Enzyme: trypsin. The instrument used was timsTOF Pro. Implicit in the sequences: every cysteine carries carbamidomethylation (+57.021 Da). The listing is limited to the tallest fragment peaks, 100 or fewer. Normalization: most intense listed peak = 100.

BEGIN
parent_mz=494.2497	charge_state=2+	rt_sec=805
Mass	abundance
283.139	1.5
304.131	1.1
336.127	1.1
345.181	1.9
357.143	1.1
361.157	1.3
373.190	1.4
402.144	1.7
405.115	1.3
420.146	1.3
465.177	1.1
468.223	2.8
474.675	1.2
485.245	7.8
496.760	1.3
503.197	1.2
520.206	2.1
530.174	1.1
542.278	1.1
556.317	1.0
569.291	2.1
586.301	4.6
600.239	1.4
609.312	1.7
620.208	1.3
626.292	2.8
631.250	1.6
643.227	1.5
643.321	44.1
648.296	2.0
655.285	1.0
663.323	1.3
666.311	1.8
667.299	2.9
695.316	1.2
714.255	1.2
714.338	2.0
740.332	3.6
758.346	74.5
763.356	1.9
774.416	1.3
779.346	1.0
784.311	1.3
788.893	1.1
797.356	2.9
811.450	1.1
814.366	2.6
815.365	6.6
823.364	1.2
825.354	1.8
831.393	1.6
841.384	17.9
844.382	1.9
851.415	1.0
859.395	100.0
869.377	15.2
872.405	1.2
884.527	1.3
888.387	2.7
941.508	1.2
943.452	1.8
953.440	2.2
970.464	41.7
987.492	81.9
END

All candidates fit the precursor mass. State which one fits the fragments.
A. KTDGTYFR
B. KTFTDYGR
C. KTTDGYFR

The answer is A. Matches (b and y ions) = 7 for A, 2 for B and 5 for C.

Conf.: 99%
Peak identities: 485.25 (y3), 586.30 (y4), 643.32 (y5), 758.35 (y6), 859.40 (y7), 345.18 (b3), 666.31 (b6), 468.22 (y3-17), 626.29 (y5-17), 740.33 (y6-18), 841.38 (y7-18), 648.30 (b6-18), 987.49 (precursor)